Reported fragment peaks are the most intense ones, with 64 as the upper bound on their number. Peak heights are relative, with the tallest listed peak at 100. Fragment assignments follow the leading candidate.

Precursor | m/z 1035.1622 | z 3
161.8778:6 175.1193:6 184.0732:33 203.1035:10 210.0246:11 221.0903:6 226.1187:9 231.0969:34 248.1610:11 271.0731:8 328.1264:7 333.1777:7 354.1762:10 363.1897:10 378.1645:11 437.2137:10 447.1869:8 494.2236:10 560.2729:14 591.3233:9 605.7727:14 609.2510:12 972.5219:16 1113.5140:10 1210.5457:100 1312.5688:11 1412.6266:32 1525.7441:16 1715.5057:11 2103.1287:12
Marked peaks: 248.1610 y2 +TK, 363.1897 y3 +D, 494.2236 y4 +M, 609.2510 y5 +D, 1210.5457 y10, 605.7727 y10^2+, 1412.6266 y12 +TT, 1525.7441 y13 +L, 231.0969 b2 +TE, 378.1645 b3 +F, 447.1869 b4-18, 560.2729 b5-18, 203.1035 a2, 226.1187 PQ internal, 354.1762 PQQ internal
Top hit: TEFSLWEDTGLSVLLTTPQQTFDMDTK
Reliability: highly likely
Modifications: none | Elemental formula: C138H211N31O48S | Theoretical neutral mass: 3102.4743 Da | Backbone bonds with an ion: 9 of 26 | Protein match: Apolipoprotein B-100 (LOC106571178, A0A1S3M854) | Protein's organism: Salmo salar | Observed mass: 3102.465 Da

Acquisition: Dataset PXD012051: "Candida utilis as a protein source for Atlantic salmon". The sample derives from Salmo salar. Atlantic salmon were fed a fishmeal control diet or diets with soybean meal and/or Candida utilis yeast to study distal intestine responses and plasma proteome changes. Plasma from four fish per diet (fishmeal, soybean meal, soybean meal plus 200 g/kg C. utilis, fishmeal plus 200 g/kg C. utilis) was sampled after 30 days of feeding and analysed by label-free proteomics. Conditions of this sample: material: blood plasma. Enzymatic digestion was performed using trypsin. Recorded on Q Exactive.